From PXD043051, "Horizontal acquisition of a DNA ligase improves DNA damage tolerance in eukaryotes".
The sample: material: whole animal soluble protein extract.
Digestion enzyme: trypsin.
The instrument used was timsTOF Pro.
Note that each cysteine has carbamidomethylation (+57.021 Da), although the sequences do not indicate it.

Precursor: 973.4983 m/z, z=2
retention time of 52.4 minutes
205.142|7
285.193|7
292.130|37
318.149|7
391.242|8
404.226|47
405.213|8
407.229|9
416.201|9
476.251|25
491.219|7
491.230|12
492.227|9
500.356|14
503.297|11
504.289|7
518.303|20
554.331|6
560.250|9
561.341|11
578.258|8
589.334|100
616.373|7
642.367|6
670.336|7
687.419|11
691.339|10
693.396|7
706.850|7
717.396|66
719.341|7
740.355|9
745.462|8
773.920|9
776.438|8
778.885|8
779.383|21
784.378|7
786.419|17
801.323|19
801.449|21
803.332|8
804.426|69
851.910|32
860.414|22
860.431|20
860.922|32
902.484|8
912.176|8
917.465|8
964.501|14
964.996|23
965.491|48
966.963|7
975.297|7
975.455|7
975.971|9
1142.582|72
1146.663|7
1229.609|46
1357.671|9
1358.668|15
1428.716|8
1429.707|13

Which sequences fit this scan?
{"IIYQAQSPDENALVSAAR": "99%"}

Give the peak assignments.
int(YQ) 292.13, y4 404.23, int(IYQ) 405.21, int(IYQA) 476.25, y5 503.30, b4 518.30, a5 561.34, b5 589.33, y6 616.37, y13-H2O^2 670.34, y7 687.42, b6 717.40, y15^2 778.89, b7-H2O 786.42, y8 801.45, b7 804.43, y16-NH3^2 851.91, y16^2 860.41, y16^2 isotope 860.92, precursor-H2O^2 964.50, precursor-NH3^2 965.00, precursor-NH3^2 isotope 965.49, y11 1142.58, y12 1229.61, y13 1357.67, y13 isotope 1358.67, y14 1428.72, y14 isotope 1429.71

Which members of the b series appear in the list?
b4, b5, b6 and b7.

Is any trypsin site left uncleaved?
No missed sites.